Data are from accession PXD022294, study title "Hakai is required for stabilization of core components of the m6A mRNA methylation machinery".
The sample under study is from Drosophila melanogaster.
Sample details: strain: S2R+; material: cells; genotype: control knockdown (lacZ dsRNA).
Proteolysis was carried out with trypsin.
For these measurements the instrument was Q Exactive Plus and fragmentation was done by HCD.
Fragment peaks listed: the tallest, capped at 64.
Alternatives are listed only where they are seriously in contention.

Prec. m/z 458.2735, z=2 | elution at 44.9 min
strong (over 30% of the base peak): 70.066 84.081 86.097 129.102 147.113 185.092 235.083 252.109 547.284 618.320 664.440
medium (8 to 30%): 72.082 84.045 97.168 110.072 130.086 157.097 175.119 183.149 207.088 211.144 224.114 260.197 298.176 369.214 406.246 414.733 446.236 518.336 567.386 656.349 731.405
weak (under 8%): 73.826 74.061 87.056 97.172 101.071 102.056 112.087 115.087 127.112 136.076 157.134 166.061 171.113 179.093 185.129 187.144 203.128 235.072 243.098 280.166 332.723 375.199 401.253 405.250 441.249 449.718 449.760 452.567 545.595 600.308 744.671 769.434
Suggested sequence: NHPPPLIK
Match confidence: 99%
Calculated monoisotopic mass: 914.5338 Da
Explained intensity: 58%
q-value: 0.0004
Residues whose order the peaks leave open: P4-L6
Ion assignments: {"147.113": "y1", "260.197": "y2", "567.386": "y5", "664.440": "y6", "332.723": "y6²⁺", "401.253": "y7²⁺", "252.109": "b2", "656.349": "b6", "769.434": "b7", "129.102": "y1-H2O", "130.086": "y1-NH3", "235.083": "b2-NH3", "87.056": "a1", "224.114": "a2", "449.760": "p-NH3²⁺", "183.149": "int(PL-CO)", "211.144": "int(PL)", "405.250": "int(PPPL)", "518.336": "int(PPPLI)", "70.066": "imm(P)", "84.081": "imm(K-NH3)", "86.097": "imm(L/I)", "110.072": "imm(H)"}
Further peaks fit a co-eluting peptide: SPLATAAER (2+, m/z 458.25): y1 175.119, b2 185.092, b3 298.176, b4 369.214, y3 375.199, y4 446.236, y5 547.284, y6 618.320, y7 731.405